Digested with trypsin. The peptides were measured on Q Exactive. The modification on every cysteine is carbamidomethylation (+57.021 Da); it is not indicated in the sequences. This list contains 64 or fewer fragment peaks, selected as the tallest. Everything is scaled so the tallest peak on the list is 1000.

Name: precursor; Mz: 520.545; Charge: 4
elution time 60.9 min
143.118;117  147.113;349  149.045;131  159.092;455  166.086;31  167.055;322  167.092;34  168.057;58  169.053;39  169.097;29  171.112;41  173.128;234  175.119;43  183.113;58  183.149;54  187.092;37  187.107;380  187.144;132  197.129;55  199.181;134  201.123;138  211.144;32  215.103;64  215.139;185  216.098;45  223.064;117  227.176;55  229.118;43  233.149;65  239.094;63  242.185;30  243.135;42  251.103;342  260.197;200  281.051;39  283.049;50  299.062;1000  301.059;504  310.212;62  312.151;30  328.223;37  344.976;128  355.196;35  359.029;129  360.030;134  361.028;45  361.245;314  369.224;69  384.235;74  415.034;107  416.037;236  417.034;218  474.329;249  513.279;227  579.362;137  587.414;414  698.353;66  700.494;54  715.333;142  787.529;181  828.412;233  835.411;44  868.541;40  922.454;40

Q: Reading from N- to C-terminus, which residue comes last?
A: That is lysine (K).

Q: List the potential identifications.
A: RGLGEAGGHSQIESILITIK
Confidence in the match: 0.99

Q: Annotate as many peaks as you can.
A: 147.113 = y1; 242.185 = y2-H2O; 260.197 = y2; 310.212 = int LIT-H2O; 328.223 = int LIT; 361.245 = y3; 384.235 = b4; 474.329 = y4; 513.279 = b5; 579.362 = y10++; 587.414 = y5; 698.353 = b8; 700.494 = y6; 787.529 = y7; 835.411 = b9; 922.454 = b10

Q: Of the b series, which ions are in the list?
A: b4, b5, b8, b9 and b10.